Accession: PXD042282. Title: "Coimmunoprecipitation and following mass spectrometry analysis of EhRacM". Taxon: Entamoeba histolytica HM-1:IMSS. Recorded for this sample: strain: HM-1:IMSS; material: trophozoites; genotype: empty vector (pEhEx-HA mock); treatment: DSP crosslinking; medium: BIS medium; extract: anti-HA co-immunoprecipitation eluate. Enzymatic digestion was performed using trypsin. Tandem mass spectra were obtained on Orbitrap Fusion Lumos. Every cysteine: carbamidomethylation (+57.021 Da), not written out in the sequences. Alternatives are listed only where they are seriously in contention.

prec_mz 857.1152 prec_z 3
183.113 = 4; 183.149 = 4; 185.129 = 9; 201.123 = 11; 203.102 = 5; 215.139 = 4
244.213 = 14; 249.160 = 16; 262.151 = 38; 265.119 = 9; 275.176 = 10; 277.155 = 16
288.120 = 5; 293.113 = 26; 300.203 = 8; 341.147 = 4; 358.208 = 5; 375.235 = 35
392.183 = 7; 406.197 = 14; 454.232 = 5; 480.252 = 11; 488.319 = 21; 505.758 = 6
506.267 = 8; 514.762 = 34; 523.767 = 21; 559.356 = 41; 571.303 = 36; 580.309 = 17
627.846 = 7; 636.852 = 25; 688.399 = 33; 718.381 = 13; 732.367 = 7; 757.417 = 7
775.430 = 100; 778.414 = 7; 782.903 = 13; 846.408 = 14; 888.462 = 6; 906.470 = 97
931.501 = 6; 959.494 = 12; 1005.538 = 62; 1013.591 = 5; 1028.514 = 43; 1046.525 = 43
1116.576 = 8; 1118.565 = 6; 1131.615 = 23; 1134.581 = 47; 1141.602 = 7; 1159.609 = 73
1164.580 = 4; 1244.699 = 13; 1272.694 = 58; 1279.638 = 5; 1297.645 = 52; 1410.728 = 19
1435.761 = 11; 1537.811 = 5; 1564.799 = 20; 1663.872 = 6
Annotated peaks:
262.151 y2+ +SR
375.235 y3+ +L
488.319 y4+ +I
559.356 y5+ +A
688.399 y6+ +E
775.430 y7+ +S
906.470 y8+ +M
1005.538 y9+ +V
1134.581 y10+ +E
1297.645 y11+ +Y
1410.728 y12+ +L
203.102 b2+ +TT
506.267 b4+ +FR
732.367 b6+ +PE
846.408 b7+ +N
959.494 b8+ +L
480.252 b8++
1046.525 b9+ +S
523.767 b9++
1159.609 b10+ +I
580.309 b10++
1272.694 b11+ +L
636.852 b11++
1435.761 b12+ +Y
718.381 b12++
1564.799 b13+ +E
782.903 b13++
1663.872 b14+ +V
358.208 y3-NH3+
757.417 y7-H2O+
888.462 y8-H2O+
1116.576 y10-H2O+
1279.638 y11-H2O+
1028.514 b9-H2O+
514.762 b9-H2O++
1141.602 b10-H2O+
571.303 b10-H2O++
627.846 b11-H2O++
931.501 a8+
1131.615 a10+
1244.699 a11+
183.113 int LS-H2O
185.129 int AI
201.123 int LS
249.160 int LY-CO
265.119 int YE-CO
277.155 int LY
288.120 int SEA
293.113 int YE
341.147 int PEN
392.183 int YEV
406.197 int LYE
454.232 int PENL
Candidates, best first:
- TTFRPENLSILYEVMSEAILSR (high)
Modifications: none
Monoisotopic mass: 2568.3258 Da
Precursor mass error: -0.8 ppm
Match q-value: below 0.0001
Protein match: Ral GTPase-activating protein subunit alpha/beta N-terminal domain-containing protein (EHI_170170, C4M1D9)
Location: 368-389
Species: Entamoeba histolytica
Residues whose order the peaks leave open: F3-R4, P5-E6, S21-R22